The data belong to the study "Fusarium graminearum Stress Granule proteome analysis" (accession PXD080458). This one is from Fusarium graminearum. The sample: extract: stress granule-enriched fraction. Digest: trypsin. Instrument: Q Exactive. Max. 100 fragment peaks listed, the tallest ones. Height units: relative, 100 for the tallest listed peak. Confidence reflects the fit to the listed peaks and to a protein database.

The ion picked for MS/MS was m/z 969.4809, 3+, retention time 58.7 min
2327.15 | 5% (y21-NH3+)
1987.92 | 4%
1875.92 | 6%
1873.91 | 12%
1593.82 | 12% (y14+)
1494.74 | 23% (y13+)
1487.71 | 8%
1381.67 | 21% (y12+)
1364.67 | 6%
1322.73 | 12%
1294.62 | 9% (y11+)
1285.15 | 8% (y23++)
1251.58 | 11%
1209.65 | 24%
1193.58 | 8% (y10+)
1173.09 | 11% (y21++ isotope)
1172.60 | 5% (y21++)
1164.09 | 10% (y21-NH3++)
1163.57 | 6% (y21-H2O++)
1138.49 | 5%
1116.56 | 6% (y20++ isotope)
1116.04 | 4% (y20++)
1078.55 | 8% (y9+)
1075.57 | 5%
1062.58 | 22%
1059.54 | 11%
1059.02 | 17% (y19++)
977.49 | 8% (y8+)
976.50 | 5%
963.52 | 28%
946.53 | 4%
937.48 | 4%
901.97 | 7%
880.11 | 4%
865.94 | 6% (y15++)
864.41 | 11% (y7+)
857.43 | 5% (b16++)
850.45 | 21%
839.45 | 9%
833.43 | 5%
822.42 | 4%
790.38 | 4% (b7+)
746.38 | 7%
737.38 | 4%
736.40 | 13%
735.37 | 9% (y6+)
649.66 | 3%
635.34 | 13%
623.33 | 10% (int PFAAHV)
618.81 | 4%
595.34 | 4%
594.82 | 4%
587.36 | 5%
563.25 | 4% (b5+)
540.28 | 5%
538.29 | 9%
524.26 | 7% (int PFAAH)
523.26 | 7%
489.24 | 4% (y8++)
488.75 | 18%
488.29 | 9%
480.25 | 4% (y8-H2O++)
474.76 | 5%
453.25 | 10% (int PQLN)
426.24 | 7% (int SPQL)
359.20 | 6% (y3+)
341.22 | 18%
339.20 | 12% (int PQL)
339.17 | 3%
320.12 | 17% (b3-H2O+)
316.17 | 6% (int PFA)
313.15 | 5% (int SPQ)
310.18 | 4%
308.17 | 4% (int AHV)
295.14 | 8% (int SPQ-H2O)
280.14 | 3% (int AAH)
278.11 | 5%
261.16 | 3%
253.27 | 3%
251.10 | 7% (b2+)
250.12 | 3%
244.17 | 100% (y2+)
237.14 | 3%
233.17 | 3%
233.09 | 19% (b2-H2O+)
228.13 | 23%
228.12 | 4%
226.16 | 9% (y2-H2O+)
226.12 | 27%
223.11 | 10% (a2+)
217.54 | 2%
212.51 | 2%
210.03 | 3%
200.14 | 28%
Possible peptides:
1) YSSPQLNPFAAHVLSTDTIENYVDPK - 0.99
Mods: none; Chemical formula: C131H196N32O43; Mass error: +2.6 ppm; Intensity explained: 49%; Bond coverage: 17 of 25; Taxon: Gibberella zeae; Measured neutral mass: 2905.421 Da; Order not fixed by the main ion series: Y1-S2, P4-Q5, P8-A11, N21-V23, P25-K26